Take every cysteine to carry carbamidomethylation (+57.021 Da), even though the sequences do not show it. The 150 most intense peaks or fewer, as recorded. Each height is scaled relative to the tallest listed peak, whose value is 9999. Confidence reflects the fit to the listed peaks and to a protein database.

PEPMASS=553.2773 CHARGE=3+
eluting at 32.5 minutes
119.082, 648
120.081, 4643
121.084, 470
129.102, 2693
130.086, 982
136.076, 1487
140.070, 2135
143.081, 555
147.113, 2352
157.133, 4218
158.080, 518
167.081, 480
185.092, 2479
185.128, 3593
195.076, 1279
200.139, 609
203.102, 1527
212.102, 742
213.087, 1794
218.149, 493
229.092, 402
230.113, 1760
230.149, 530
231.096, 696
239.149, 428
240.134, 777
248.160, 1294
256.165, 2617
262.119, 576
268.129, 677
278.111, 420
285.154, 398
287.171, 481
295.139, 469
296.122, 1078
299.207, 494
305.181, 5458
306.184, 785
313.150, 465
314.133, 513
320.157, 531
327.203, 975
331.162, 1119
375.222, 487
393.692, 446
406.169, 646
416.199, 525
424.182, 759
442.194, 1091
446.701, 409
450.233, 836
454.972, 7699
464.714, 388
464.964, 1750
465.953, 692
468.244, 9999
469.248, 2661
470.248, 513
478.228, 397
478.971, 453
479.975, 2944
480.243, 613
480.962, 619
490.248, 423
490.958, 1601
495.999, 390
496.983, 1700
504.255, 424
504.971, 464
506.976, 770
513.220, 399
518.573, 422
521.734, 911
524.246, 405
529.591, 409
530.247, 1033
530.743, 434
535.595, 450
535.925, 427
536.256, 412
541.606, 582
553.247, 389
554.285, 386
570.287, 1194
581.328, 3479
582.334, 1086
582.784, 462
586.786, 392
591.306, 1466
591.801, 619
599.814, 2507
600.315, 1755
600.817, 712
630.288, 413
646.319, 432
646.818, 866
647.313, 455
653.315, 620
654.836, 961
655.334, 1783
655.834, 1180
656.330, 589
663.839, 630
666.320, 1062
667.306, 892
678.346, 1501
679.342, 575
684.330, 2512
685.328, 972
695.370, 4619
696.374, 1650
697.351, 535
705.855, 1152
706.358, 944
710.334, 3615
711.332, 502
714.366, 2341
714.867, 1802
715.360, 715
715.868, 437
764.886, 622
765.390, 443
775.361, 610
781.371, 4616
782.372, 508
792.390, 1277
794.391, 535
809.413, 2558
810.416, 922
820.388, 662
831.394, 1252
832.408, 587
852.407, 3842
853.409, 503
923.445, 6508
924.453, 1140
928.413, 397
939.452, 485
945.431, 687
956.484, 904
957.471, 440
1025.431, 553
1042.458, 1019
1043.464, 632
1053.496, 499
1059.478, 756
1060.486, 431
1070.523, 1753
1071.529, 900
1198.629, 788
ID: ETTQKNFNNLYGTK
Conf.: 99%
Lower-ranked matches: none in contention
Mods: none
Monoisotopic mass: 1656.8107 Da
Intensity explained: 51%
Cleavages seen: 13 of 13
Species: Homo sapiens
Residues the ladder does not order: none
Peak identities: 120.081 [immonium F] | 121.084 [immonium F isotope] | 129.102 [y1-H2O] | 130.086 [y1-NH3] | 136.076 [immonium Y] | 147.113 [y1] | 203.102 [a2] | 212.102 [internal TQ-H2O] | 213.087 [b2-H2O] | 229.092 [internal NN] | 230.113 [internal TQ] | 230.149 [y2-H2O] | 231.096 [b2] | 248.160 [y2] | 262.119 [internal NF] | 287.171 [y3-H2O] | 305.181 [y3] | 306.184 [y3 isotope] | 313.150 [internal TTQ-H2O] | 314.133 [b3-H2O] | 331.162 [internal TTQ] | 416.199 [b7-H2O²⁺] | 442.194 [b4-H2O] | 450.233 [y4-H2O] | 468.244 [y4] | 469.248 [y4 isotope] | 470.248 [y4 2nd isotope] | 504.255 [internal KNFN] | 530.247 [b9-H2O²⁺] | 570.287 [b5-H2O] | 581.328 [y5] | 582.334 [y5 isotope] | 586.786 [b10-H2O²⁺] | 599.814 [y10²⁺] | 600.315 [y10²⁺ isotope] | 600.817 [y10²⁺ 2nd isotope] | 654.836 [y11-H2O²⁺] | 655.334 [y11-NH3²⁺] | 655.834 [y11-NH3²⁺ isotope] | 656.330 [y11-NH3²⁺ 2nd isotope] | 663.839 [y11²⁺] | 678.346 [y6-NH3] | 684.330 [b6-H2O] | 685.328 [b6-H2O isotope] | 695.370 [y6] | 696.374 [y6 isotope] | 705.855 [y12-NH3²⁺] | 706.358 [y12-NH3²⁺ isotope] | 714.366 [y12²⁺] | 714.867 [y12²⁺ isotope] | 764.886 [y13²⁺] | 765.390 [y13²⁺ isotope] | 792.390 [y7-NH3] | 809.413 [y7] | 810.416 [y7 isotope] | 831.394 [b7-H2O] | 939.452 [y8-NH3] | 945.431 [b8-H2O] | 956.484 [y8] | 1053.496 [y9-NH3] | 1059.478 [b9-H2O] | 1060.486 [b9-H2O isotope] | 1070.523 [y9] | 1071.529 [y9 isotope] | 1198.629 [y10]

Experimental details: Organism: Homo sapiens. Peptides were produced with trypsin as the protease. Fragmentation was carried out by HCD.